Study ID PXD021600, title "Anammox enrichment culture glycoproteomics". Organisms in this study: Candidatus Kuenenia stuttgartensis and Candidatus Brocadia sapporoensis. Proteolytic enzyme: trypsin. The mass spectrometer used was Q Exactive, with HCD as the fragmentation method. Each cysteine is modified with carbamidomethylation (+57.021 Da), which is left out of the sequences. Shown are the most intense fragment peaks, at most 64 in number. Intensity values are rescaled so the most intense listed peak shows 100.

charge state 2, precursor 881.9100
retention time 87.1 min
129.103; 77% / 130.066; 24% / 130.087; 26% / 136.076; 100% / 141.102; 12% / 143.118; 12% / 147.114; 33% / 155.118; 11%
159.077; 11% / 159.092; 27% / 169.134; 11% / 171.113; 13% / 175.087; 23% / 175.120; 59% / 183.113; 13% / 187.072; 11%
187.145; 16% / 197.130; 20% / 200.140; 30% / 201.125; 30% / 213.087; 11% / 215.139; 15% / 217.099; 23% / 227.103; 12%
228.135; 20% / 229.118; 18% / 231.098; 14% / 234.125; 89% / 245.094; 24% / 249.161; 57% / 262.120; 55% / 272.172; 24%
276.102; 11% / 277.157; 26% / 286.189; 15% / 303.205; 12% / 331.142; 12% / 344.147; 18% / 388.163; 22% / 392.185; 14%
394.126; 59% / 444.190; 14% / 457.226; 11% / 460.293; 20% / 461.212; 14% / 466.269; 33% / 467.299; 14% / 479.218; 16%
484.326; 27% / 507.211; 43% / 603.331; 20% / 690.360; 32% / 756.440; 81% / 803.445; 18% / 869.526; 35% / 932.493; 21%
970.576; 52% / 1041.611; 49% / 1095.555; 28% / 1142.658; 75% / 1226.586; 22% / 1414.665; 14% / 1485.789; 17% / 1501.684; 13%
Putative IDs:
1. NFSGMMYEISHYGVK, 90%
Modifications: none | Chemical formula: C79H115N19O23S2 | Explained intensity: 38% | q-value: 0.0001 | From protein: Serine hydroxymethyltransferase (glyA, A0A2C9CE24) | Protein positions: 130-144 | Order not shown by the fragments: N1-F2, G4-M5, G13-V14
What each peak is: 129.103 y1-H2O+, 130.087 y1-NH3+, 136.076 immonium Y, 147.114 y1+, 234.125 a2+, 245.094 b2-NH3+, 262.120 b2+, 276.102 int SGM, 303.205 y3+, 331.142 b3-H2O+, 388.163 b4-H2O+, 457.226 int HYGV, 466.269 y4+, 603.331 y5+, 690.360 y6+, 803.445 y7+, 932.493 y8+, 1095.555 y9+, 1226.586 y10+, 1414.665 y12+, 1501.684 y13+
Apparently also in the isolation window: IYDDITATIGNTPLVR, charge 2, m/z 881.48; its peaks: 175.120 y1+, 277.157 b2+, 392.185 b3+, 484.326 y4+, 507.211 b4+, 756.440 y7+, 869.526 y8+, 970.576 y9+, 1041.611 y10+, 1142.658 y11+